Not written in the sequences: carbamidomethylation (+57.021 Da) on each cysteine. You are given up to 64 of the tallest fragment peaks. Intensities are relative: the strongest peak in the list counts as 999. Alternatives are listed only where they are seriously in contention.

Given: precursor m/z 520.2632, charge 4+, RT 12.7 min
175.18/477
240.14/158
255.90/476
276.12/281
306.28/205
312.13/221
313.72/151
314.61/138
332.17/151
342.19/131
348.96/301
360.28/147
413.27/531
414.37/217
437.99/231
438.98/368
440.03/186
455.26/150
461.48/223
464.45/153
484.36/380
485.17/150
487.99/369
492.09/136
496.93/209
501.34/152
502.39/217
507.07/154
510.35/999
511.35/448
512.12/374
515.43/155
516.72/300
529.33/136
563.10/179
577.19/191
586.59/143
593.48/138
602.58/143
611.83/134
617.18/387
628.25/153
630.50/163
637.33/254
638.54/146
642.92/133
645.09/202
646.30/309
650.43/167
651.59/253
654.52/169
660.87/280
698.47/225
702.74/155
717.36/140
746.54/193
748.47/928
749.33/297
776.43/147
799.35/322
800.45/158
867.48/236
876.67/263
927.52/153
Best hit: [Acetyl]-SSDEKGISPAHKTSTPTHR
How sure: secure
Modified residues: acetylation on the N-terminus
Molecular formula: C86H140N28O32
Intensity explained: 33%
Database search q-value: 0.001
Protein's organism: Homo sapiens
Fragment annotation: y1 (175.18) | y4++ (255.90) | y5++ (306.28) | y2 (312.13) | b3 (332.17) | y3 (413.27) | y8++ (464.45) | y4 (510.35) | y4 13C (511.35) | y11++ (617.18) | b6 (646.30) | y6 (698.47) | y7 (799.35) | y7 13C (800.45) | y8 (927.52)

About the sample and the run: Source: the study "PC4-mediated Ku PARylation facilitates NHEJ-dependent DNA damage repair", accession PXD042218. The sample is from Homo sapiens. Conditions of this sample: strain: Huh7; material: cell lysate; treatment: immunoprecipitation with anti-PC4 antibody; extract: anti-PC4 immunoprecipitate. The proteins had been digested by trypsin. Instrument = Orbitrap Fusion; fragmentation = HCD. Fragment m/z values are accurate only to about 0.5.